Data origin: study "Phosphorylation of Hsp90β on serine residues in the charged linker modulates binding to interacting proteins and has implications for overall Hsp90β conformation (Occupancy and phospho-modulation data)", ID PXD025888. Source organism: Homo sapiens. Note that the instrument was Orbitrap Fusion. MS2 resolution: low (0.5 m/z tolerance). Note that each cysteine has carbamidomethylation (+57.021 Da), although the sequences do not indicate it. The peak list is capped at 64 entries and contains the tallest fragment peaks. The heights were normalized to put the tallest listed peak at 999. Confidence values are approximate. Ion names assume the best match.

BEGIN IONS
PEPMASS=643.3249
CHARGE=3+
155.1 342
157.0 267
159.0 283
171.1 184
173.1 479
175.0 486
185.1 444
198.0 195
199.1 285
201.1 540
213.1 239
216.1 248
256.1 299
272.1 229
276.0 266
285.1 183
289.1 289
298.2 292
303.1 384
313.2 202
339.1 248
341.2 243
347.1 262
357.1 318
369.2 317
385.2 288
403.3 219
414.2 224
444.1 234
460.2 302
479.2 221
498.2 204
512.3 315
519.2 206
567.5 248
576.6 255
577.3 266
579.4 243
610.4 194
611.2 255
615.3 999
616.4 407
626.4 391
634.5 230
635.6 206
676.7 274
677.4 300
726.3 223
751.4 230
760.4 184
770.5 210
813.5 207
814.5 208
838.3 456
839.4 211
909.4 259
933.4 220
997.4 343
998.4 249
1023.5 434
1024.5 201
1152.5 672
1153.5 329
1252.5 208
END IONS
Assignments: y1 at 155.1, y2 at 256.1, y3 at 403.3, y5 at 615.3, y6 at 751.4, y7 at 838.3, y8 at 909.4, y9 at 1023.5, y9++ at 512.3, y10 at 1152.5, y11++ at 626.4, y12++ at 676.7, y13++ at 726.3, y15++ at 813.5, b2 at 175.0, b3 at 303.1, b2-H2O at 157.0, b3-H2O at 285.1, b9-H2O++ at 444.1, y3-H2O or y10+++ at 385.2, y5 iso1 at 616.4, y7 iso1 at 839.4, y9 iso1 at 1024.5, y10 iso1 at 1153.5
Putative peptide: SSQSSVTVENASK[+8.0142]PDFTK[+8.0142]
Probability correct: 99%
Other contenders: none in contention
Modified residues: a heavy SILAC label on K13 and a heavy SILAC label on K18; Formula: C68[13C]12H130N18[15N]4O32; Mass error: +1.2 ppm; Bonds covered: 14 of 17; Source protein: Zinc finger protein 280C (ZNF280C, Q8ND82); Protein positions: 114-131; Measured neutral mass: 1926.953 Da